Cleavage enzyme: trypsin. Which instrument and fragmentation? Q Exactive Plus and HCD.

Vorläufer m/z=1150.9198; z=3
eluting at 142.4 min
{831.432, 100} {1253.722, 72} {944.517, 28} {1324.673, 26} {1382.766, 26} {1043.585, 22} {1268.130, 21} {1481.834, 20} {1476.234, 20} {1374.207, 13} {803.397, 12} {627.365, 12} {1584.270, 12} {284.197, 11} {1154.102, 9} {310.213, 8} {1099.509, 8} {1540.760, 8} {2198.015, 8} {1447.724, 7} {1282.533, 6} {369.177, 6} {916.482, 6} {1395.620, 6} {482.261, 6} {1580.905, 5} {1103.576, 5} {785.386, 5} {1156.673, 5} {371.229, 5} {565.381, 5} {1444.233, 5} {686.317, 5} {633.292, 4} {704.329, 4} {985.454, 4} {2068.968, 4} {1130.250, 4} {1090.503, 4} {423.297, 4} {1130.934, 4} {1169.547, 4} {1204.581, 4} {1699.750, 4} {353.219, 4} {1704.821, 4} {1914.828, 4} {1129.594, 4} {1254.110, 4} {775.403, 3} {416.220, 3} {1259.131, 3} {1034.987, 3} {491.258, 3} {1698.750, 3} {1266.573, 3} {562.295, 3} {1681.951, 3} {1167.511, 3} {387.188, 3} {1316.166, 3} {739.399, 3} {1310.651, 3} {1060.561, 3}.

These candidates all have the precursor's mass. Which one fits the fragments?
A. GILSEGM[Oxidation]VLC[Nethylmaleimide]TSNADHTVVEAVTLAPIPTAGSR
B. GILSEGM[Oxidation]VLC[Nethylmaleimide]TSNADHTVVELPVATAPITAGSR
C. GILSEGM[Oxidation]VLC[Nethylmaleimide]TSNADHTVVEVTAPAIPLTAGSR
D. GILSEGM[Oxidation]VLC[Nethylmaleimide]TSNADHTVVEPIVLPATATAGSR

GILSEGM[Oxidation]VLC[Nethylmaleimide]TSNADHTVVEPIVLPATATAGSR, listed as D.

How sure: 99%
Assigned peaks: b_3 = 284.197, internal PIV = 310.213, b_4-18 = 353.219, b_4 = 371.229, internal LSEG = 387.188, y_9^2 = 416.220, internal PIVL = 423.297, b_5-18 = 482.261, y_5 = 491.258, y_6 = 562.295, y_13^2 = 627.365, b_7-18 = 686.317, b_7 = 704.329, b_8-64 = 739.399, a_8 = 775.403, b_8-18 = 785.386, b_8 = 803.397, y_9 = 831.432, b_9 = 916.482, y_10 = 944.517, b_18^2 = 985.454, b_19^2 = 1034.987, y_11 = 1043.585, b_20-18^2 = 1090.503, b_20^2 = 1099.509, y_22^2 = 1103.576, y_23^2 = 1154.102, y_12 = 1156.673, b_22^2 = 1204.581, y_13 = 1253.722, b_23^2 = 1254.110, y_24-18^2 = 1259.131, y_24^2 = 1268.130, b_24^2 = 1310.651, y_25-17^2 = 1316.166, y_25^2 = 1324.673, y_26^2 = 1374.207, y_14 = 1382.766, y_28-64^2 = 1444.233, y_27^2 = 1447.724, y_28^2 = 1476.234, y_15 = 1481.834, y_29^2 = 1540.760, y_16 = 1580.905, y_30^2 = 1584.270, y_17 = 1681.951, b_19 = 2068.968, b_20 = 2198.015